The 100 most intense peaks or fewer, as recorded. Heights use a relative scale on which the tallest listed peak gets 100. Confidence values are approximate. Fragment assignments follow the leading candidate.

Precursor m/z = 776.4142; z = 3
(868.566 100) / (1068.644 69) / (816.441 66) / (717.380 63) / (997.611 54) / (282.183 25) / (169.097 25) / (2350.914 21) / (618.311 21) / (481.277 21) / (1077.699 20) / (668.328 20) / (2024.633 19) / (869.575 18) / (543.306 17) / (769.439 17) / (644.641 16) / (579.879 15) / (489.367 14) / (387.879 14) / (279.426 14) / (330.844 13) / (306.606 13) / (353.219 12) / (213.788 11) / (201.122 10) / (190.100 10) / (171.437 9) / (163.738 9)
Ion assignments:
- 618.311: y5
- 717.380: y6
- 816.441: y7
- 169.097: b2
- 282.183: b3
- 353.219: b4
- 481.277: b5
Possible peptides:
#1 APLAQIAINAGYDGGVVVNEVEK [good]
Chemical formula: C103H167N27O34
Monoisotopic mass: 2326.2169 Da
Share of listed intensity explained: 32%
Species: Helicobacter pylori
Observed mass: 2326.221 Da

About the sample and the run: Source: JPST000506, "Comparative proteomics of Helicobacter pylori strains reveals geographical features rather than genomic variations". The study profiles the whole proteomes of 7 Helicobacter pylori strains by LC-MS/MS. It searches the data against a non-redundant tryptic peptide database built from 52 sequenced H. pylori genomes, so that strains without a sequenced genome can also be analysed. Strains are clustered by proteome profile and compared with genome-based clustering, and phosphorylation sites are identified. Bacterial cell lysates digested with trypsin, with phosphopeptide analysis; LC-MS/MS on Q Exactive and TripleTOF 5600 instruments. Sample conditions: organism: Helicobacter pylori. Proteolysis was carried out with trypsin.